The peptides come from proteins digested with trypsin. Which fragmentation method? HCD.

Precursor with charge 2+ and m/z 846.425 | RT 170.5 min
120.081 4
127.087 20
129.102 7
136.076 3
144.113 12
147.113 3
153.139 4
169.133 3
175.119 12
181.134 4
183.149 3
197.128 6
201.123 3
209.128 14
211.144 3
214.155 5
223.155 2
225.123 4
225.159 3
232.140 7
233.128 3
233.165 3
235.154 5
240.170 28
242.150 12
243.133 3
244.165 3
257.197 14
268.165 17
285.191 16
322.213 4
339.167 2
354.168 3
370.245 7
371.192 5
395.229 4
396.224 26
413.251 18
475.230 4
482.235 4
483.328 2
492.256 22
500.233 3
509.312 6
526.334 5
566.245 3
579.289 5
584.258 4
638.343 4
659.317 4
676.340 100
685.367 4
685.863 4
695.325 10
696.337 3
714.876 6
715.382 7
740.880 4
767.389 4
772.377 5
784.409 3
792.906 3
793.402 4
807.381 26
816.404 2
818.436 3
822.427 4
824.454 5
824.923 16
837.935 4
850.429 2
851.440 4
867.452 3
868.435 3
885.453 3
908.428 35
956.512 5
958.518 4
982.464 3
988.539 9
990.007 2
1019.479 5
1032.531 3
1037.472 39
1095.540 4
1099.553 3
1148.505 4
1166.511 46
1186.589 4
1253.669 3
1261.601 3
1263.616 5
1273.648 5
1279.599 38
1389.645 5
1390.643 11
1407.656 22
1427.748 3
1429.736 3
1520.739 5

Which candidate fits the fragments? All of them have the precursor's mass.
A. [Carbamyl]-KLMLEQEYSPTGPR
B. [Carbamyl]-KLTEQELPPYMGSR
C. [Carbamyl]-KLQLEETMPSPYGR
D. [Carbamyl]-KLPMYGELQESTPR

Candidate C. Ion matches (b and y): 4 for A, 7 for B, 15 for C and 5 for D.

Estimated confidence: high
Assignments:
| m/z | ion |
|---|---|
| 136.076 | imm Y |
| 144.113 | a1 |
| 175.119 | y1 |
| 214.155 | int(LQ-CO) |
| 225.123 | int(LE-H2O) |
| 232.140 | y2 |
| 242.150 | int(LQ) |
| 243.133 | int(LE) |
| 257.197 | a2 |
| 268.165 | b2-NH3 |
| 285.191 | b2 |
| 371.192 | int(QLE) |
| 396.224 | b3-NH3 |
| 413.251 | b3 |
| 475.230 | y4-NH3 |
| 492.256 | y4 |
| 500.233 | int(QLEE) |
| 509.312 | b4-NH3 |
| 526.334 | b4 |
| 579.289 | y5 |
| 659.317 | y6-NH3 |
| 676.340 | y6 |
| 695.325 | y12-H2O^2 |
| 767.389 | b6-NH3 |
| 807.381 | y7 |
| 867.452 | b7-H2O |
| 868.435 | b7-NH3 |
| 908.428 | y8 |
| 1037.472 | y9 |
| 1095.540 | b9-H2O |
| 1148.505 | y10-H2O |
| 1166.511 | y10 |
| 1279.599 | y11 |
| 1389.645 | y12-H2O |
| 1407.656 | y12 |
| 1520.739 | y13 |